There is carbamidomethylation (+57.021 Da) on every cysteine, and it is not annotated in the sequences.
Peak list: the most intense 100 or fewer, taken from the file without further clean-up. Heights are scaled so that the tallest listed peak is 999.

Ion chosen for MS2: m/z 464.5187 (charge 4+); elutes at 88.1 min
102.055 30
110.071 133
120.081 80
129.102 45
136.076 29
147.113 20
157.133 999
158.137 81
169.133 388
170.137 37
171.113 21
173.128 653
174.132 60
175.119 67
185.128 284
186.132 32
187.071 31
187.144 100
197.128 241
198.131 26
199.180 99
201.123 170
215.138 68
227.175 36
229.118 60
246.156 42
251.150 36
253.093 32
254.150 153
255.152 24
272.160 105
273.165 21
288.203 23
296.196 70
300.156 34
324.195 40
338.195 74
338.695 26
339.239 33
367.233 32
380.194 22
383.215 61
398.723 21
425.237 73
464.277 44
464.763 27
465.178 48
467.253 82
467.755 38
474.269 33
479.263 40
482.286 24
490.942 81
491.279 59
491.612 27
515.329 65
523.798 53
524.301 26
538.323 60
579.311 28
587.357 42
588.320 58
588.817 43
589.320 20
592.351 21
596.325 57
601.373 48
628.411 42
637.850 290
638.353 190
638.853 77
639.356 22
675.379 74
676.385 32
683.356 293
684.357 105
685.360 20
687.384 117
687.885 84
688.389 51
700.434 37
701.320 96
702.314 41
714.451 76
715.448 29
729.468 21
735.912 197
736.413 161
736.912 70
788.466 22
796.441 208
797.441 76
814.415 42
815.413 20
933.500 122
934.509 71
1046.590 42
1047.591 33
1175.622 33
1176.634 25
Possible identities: {"AISIPVVELHISNVHAR": 0.99}
Theoretical neutral mass: 1854.0476 Da
Mass error: -1.0 ppm
Bond coverage: 14 of 16
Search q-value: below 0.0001
Order not shown by the fragments: A1-I2, P5-V6
What each peak is: 102.055 immonium E, 110.071 immonium H, 157.133 a2, 158.137 a2 13C, 169.133 PV-CO internal, 170.137 PV-CO internal 13C, 173.128 IS-CO internal, 174.132 IS-CO internal 13C, 175.119 y1, 185.128 b2, 186.132 b2 13C, 197.128 PV internal, 198.131 PV internal 13C, 201.123 IS internal, 229.118 VE internal, 246.156 y2, 251.150 LH internal, 254.150 b3-H2O, 255.152 b3-H2O 13C, 272.160 b3, 273.165 b3 13C, 296.196 PVV internal, 367.233 b4-H2O, 380.194 ELH internal, 383.215 y3, 398.723 y7^2+, 425.237 PVVE internal, 467.253 y8^2+, 467.755 y8^2+ 13C, 479.263 VELH internal, 482.286 y4, 490.942 y13^3+, 491.279 y13^3+ 13C, 491.612 y13^3+ 13C2, 523.798 y9^2+, 524.301 y9^2+ 13C, 538.323 PVVEL internal, 579.311 y10-H2O^2+, 588.320 y10^2+, 588.817 y10^2+ 13C, 589.320 y10^2+ 13C2, 596.325 y5, 637.850 y11^2+, 638.353 y11^2+ 13C, 638.853 y11^2+ 13C2, 639.356 y11^2+ 13C3, 675.379 PVVELH internal, 676.385 PVVELH internal 13C, 683.356 y6, 684.357 y6 13C, 685.360 y6 13C2, 687.384 b13^2+, 687.885 b13^2+ 13C, 688.389 b13^2+ 13C2, 735.912 y13^2+, 736.413 y13^2+ 13C, 736.912 y13^2+ 13C2, 796.441 y7, 797.441 y7 13C, 933.500 y8, 934.509 y8 13C, 1046.590 y9, 1047.591 y9 13C, 1175.622 y10, 1176.634 y10 13C

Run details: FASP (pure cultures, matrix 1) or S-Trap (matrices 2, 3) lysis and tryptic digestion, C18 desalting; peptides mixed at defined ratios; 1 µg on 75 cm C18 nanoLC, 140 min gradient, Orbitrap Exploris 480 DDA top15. Proteolysis was carried out with trypsin. Precursors were fragmented using HCD; instrument: Orbitrap Exploris 480.